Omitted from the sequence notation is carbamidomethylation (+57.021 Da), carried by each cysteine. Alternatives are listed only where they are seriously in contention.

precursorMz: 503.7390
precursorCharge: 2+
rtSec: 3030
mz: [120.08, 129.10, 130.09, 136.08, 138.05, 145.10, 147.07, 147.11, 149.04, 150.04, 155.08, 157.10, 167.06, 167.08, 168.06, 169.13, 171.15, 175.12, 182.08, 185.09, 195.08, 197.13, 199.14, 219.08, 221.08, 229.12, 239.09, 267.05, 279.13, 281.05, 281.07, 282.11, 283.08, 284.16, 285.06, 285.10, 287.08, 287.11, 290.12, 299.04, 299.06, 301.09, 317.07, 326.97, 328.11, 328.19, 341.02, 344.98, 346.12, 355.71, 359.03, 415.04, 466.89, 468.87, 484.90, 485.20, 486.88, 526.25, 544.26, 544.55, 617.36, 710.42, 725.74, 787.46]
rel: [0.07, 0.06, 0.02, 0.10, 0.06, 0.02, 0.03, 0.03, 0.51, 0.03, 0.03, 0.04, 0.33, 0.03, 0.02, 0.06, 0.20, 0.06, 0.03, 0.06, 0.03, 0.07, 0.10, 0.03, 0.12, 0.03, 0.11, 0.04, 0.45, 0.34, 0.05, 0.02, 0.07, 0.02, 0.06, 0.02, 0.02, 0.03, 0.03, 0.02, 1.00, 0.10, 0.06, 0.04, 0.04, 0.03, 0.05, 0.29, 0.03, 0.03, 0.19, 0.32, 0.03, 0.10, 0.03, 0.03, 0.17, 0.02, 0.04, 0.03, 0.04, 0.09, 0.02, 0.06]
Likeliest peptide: VVETDPSPY, 70%
Peak annotations: 136.08 is Imm-Y | 171.15 is a_2 | 182.08 is y_1 | 199.14 is b_2 | 279.13 is y_2 | 328.19 is b_3 | 526.25 is b_5-H2O | 544.26 is b_5

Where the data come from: In terms of species, the sample is from Homo sapiens. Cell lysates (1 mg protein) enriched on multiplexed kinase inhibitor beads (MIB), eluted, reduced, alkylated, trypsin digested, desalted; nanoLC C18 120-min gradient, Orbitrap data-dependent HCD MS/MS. Digestion was done with trypsin. Fragmentation by HCD; spectra measured on Q Exactive HF.